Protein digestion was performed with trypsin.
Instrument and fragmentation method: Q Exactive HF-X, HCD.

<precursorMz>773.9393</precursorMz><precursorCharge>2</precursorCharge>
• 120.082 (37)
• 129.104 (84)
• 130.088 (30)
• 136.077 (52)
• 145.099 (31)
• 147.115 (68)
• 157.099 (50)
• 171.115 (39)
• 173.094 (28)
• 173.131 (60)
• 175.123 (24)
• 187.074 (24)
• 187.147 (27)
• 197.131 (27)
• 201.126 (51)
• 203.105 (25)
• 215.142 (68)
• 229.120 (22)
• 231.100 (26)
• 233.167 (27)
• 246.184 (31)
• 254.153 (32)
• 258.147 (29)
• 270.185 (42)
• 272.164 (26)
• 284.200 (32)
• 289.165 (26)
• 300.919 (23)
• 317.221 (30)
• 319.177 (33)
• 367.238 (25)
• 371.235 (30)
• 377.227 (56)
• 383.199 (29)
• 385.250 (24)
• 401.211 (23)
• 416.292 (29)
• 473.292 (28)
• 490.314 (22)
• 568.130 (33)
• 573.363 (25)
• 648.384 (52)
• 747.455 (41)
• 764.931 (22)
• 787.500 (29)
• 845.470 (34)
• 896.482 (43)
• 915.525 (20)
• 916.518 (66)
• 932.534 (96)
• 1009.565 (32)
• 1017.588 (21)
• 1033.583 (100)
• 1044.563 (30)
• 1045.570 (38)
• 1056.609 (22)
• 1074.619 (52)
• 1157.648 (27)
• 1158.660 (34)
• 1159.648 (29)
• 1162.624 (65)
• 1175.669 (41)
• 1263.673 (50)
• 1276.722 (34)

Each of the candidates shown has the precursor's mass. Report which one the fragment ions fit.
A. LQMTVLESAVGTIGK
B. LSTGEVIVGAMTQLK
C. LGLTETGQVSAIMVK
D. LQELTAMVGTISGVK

C, namely LGLTETGQVSAIMVK.

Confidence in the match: 0.99
Fragment ions: 147.115 [y1+], 246.184 [y2+], 377.227 [y3+], 490.314 [y4+], 648.384 [y6+], 747.455 [y7+], 932.534 [y9+], 1033.583 [y10+], 1162.624 [y11+], 1263.673 [y12+], 171.115 [b2+], 284.200 [b3+], 385.250 [b4+], 129.104 [y1-H2O+], 130.088 [y1-NH3+], 367.238 [b4-H2O+], 764.931 [prec-H2O++], 254.153 [internal GLT-H2O], 258.147 [internal VSA], 272.164 [internal GLT], 371.235 [internal VSAI]